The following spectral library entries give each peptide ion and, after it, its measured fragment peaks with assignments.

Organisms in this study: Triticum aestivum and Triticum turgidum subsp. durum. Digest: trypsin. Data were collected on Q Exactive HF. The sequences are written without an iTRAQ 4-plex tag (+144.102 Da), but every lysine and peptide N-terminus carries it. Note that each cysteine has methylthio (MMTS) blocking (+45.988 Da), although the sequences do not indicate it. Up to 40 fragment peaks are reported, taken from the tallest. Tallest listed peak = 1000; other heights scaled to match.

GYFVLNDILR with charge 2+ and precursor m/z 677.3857
120.081 → 47 [immonium F],
145.109 → 62 [whole tag],
158.092 → 26 [y1-NH3],
174.135 → 77 [a1],
175.119 → 142 [y1],
202.130 → 125 [b1],
227.214 → 153,
231.214 → 270,
233.221 → 344,
271.176 → 32 [y2-NH3],
291.214 → 61,
303.144 → 24,
337.199 → 75 [a2],
343.158 → 44 [internal-LND],
365.194 → 115 [b2],
401.286 → 164 [y3],
464.225 → 47,
484.265 → 122 [a3],
495.306 → 55,
512.261 → 206 [b3],
549.317 → 40,
577.309 → 44,
583.337 → 24 [a4],
611.332 → 126 [b4],
630.359 → 58 [y5],
665.410 → 82,
690.388 → 29,
724.415 → 35 [b5],
743.440 → 185 [y6],
747.403 → 23,
778.489 → 59,
838.454 → 29 [b6],
842.510 → 165 [y7],
953.480 → 139 [b7],
989.574 → 217 [y8],
1063.618 → 27,
1152.639 → 160 [y9],
1209.660 → 620,
1209.961 → 24,
1353.763 → 1000 [parent]
Conf.: 99%

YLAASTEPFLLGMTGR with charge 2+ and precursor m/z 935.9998
110.071 → 92,
120.080 → 191 [immonium F],
136.075 → 159 [immonium Y],
145.109 → 472 [whole tag],
171.076 → 93,
175.119 → 160 [y1],
226.117 → 105,
227.213 → 527,
231.214 → 727,
233.165 → 249 [internal-FL-CO],
233.221 → 898,
261.158 → 114 [internal-FL],
291.215 → 248,
308.172 → 304 [b1],
421.252 → 167 [b2],
492.291 → 497 [b3],
521.246 → 89 [y5],
563.326 → 348 [b4],
650.360 → 83 [b5],
693.353 → 106,
733.394 → 82 [b6-H2O],
785.519 → 118,
880.444 → 122 [b7],
893.457 → 127,
909.447 → 164,
926.970 → 98,
934.384 → 92,
991.534 → 1000 [y9],
1059.568 → 131,
1120.572 → 190 [y10],
1145.602 → 122,
1146.620 → 302,
1221.618 → 221 [y11],
1308.654 → 883 [y12],
1379.691 → 656 [y13],
1450.720 → 652 [y14],
1563.813 → 311 [y15],
1609.764 → 128,
1726.864 → 270,
1870.976 → 716 [parent]
Conf.: 99%

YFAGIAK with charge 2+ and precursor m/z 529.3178
120.081 → 23 [immonium F],
136.076 → 66 [immonium Y],
145.109 → 378 [whole tag],
163.120 → 72,
218.163 → 75,
228.183 → 27,
233.221 → 1000,
246.158 → 58,
249.122 → 36,
276.135 → 23 [internal-FAG],
280.177 → 56 [a1],
283.143 → 21,
291.215 → 432 [y1],
308.173 → 142 [b1],
348.191 → 35,
362.252 → 289 [y2],
393.225 → 56,
404.299 → 174,
455.239 → 54 [b2],
464.300 → 38,
475.337 → 62 [y3],
492.293 → 72,
503.368 → 24,
520.825 → 24,
526.275 → 80 [b3],
532.357 → 213 [y4],
567.362 → 183,
583.298 → 134 [b4],
603.394 → 229 [y5],
618.392 → 23,
655.351 → 37,
666.430 → 73,
696.388 → 28 [b5],
715.447 → 34,
750.462 → 307 [y6],
813.500 → 95,
895.526 → 27,
913.525 → 496,
1055.497 → 33,
1057.631 → 954 [parent]
Conf.: 99%

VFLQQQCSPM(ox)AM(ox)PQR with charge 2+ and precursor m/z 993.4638
111.414 → 75,
136.075 → 116,
145.108 → 396 [whole tag],
169.078 → 81,
175.118 → 122 [y1],
194.077 → 89,
209.619 → 281,
216.183 → 102 [a1],
231.214 → 1000,
244.176 → 269 [b1],
383.198 → 127 [y3-NH3],
391.245 → 300 [b2],
400.226 → 283 [y3],
476.335 → 120 [a3],
490.520 → 103,
504.328 → 336 [b3],
506.675 → 109,
509.619 → 98,
520.988 → 97,
521.615 → 115,
573.343 → 131,
632.387 → 284 [b4],
798.382 → 120,
888.500 → 194 [b6],
961.464 → 86 [parent-CH4SO++],
1162.475 → 188 [y10-CH4SO],
1226.522 → 191,
1290.526 → 162 [y11-CH4SO],
1354.566 → 257,
1921.921 → 504
Conf.: 99%